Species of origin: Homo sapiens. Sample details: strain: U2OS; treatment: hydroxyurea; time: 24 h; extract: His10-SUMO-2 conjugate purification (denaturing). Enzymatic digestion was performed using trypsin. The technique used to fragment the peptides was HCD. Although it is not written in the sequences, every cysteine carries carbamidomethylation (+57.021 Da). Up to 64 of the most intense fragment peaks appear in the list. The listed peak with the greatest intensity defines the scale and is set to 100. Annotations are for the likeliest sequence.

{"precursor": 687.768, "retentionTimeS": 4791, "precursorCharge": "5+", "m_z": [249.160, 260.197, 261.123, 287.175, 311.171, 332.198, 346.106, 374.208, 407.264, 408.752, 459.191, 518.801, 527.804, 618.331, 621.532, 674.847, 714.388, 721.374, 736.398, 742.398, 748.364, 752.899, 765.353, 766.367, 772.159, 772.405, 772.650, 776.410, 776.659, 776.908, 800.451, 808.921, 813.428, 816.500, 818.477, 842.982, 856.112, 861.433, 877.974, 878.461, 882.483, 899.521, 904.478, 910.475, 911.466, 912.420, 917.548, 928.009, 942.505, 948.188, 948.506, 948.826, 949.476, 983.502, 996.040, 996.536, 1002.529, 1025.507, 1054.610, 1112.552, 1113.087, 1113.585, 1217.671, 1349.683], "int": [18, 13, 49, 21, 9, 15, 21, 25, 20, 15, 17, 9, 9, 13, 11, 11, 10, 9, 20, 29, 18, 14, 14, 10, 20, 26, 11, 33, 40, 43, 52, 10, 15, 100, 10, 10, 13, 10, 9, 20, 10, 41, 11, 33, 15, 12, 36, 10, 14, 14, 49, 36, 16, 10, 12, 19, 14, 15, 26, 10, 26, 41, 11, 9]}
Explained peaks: y2 260.197; y3 407.264; y7 816.500; y7^2+ 408.752; y8 917.548; y9 1054.610; y9^2+ 527.804; y10 1217.671; y12^2+ 752.899; y14^2+ 877.974; y16^2+ 996.040; y18^2+ 1113.087; y18^3+ 742.398; y21^3+ 856.112; y22^3+ 910.475; y23^3+ 948.188; y24^3+ 1002.529; b3 332.198; y8-H2O 899.521; y9-H2O^2+ 518.801; y13-H2O^2+ 800.451; b22-NH3^2+ 1349.683; PNV internal 311.171; PYL internal 374.208; PYLYNN internal 765.353; y16^2+ isotope 996.536; y18^2+ isotope 1113.585
Sequence: IAFPYLYNNLPHHVHLTWYHTPNVVFIK isolated at M+1
Probability correct: 0.85
Alternative assignments: none
Modified residues: none; Formula: C169H237N41O37; Calculated mass: 3432.7924 Da; Matched intensity: 48%; Bonds covered: 15 of 27; Observed mass: 3433.804 Da (M+1 peak)